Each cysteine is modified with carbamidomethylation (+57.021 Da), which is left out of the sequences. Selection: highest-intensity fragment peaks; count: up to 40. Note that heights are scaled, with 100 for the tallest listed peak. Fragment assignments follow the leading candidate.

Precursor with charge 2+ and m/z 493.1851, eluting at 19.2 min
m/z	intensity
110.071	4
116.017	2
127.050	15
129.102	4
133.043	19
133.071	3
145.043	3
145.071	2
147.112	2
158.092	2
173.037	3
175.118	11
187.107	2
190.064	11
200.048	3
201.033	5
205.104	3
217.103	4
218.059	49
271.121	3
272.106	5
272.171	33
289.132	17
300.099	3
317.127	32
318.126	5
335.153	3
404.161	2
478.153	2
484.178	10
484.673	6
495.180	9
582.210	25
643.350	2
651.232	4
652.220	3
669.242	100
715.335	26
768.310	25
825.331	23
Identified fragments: {"175.118": "y1 +R", "495.180": "y3 +CC", "582.210": "y4 +S", "669.242": "y5 +S", "768.310": "y6 +V", "825.331": "y7 +G", "218.059": "b2 +CG", "317.127": "b3 +V", "404.161": "b4 +S", "158.092": "y1-NH3", "318.126": "y2-NH3", "478.153": "y3-NH3", "652.220": "y5-NH3", "200.048": "b2-H2O", "133.043": "a1", "190.064": "a2", "289.132": "a3", "484.178": "parent-H2O(2+)", "484.673": "parent-NH3(2+)", "187.107": "internal VS"}
Assignment: CGVSSCCR (confident, 99%)
Modified residues: only the fixed ones; Chemical formula: C34H60N14O14S3; Error: -1.9 ppm; Share of listed intensity explained: 73%; Protein: Keratin-associated protein 4-1 (KRTAP4-1, Q9BYQ7); Taxon: Homo sapiens; Precursor neutral mass: 984.356 Da

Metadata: Taxonomy: Homo sapiens. Recorded for this sample: material: colorectal tissue, microdissected cells (FFPE); clinical group: cancer. Spectra were acquired by HCD fragmentation.